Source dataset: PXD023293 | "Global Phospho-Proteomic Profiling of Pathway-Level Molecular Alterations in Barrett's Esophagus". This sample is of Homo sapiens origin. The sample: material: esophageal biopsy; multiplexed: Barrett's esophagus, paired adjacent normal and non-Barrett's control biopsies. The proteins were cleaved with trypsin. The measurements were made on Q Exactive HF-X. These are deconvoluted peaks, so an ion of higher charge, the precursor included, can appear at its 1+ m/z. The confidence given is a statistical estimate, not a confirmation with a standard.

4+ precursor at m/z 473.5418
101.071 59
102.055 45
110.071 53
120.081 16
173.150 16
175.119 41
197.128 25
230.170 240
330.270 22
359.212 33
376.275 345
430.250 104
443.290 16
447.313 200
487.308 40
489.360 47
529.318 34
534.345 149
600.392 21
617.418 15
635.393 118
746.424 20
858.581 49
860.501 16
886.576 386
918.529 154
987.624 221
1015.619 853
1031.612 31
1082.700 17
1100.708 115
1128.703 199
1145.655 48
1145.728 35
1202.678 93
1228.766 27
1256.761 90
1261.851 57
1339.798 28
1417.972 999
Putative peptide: [TMT6plex]-EAVK[TMT6plex]EIQTSAK[TMT6plex] - 0.99
Modified residues: a TMT 6/10/11-plex tag on the N-terminus, a TMT 6/10/11-plex tag on K4 and a TMT 6/10/11-plex tag on K11 | Formula: C75[13C]12H150N17[15N]3O25 | Precursor mass error: -0.7 ppm | Cleavages seen: 10 of 10 | From protein: Cytoskeleton-associated protein 4 (CKAP4, Q07065) | Species: Homo sapiens | Residues whose order the peaks leave open: none
Fragment assignments: Q immonium 101.071, E immonium 102.055, intact tag 230.170, b1 359.212, y1 376.275, b2 430.250, y2 447.313, internal-K[TMT6plex]E 487.308, b3 529.318, y3 534.345, internal-K[TMT6plex]EI 600.392, y4 635.393, y5-NH3 746.424, a4 858.581, b4 886.576, a5 987.624, b5 1015.619, a6 1100.708, b6 1128.703, a7 1228.766, b7 1256.761, b8-H2O 1339.798